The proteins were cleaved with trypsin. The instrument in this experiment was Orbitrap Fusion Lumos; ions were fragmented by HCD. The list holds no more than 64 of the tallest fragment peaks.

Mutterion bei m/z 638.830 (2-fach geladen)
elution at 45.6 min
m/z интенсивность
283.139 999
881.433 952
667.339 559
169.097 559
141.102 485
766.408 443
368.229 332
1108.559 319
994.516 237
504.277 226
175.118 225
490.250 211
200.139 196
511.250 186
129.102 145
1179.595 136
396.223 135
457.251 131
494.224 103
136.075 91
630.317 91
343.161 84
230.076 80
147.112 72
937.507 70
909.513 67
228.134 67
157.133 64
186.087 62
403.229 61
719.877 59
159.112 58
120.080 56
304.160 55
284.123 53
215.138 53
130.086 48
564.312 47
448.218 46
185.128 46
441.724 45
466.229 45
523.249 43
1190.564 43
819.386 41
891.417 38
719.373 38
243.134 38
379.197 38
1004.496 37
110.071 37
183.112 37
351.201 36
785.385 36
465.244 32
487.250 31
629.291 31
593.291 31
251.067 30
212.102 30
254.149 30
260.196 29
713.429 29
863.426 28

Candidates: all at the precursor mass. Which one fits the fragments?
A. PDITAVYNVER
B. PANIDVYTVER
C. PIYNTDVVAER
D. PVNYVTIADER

The answer is B. Matched b and y ions: 4 for A, 14 for B, 3 for C and 3 for D.

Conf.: secure, 99%
Assigned peaks:
- 283.139: b3
- 881.433: y7
- 667.339: y5
- 169.097: b2
- 141.102: a2
- 766.408: y6
- 368.229: a4
- 1108.559: y9
- 994.516: y8
- 504.277: y4
- 175.118: y1
- 200.139: NI-CO internal
- 511.250: b5
- 1179.595: y10
- 396.223: b4
- 494.224: b5-NH3
- 136.075: imm Y
- 630.317: precursor-NH3²⁺
- 343.161: NID internal
- 228.134: NI internal
- 186.087: AN internal
- 403.229: y3
- 304.160: y2
- 379.197: b4-NH3
- 487.250: y4-NH3
- 593.291: b6-NH3
- 863.426: y7-H2O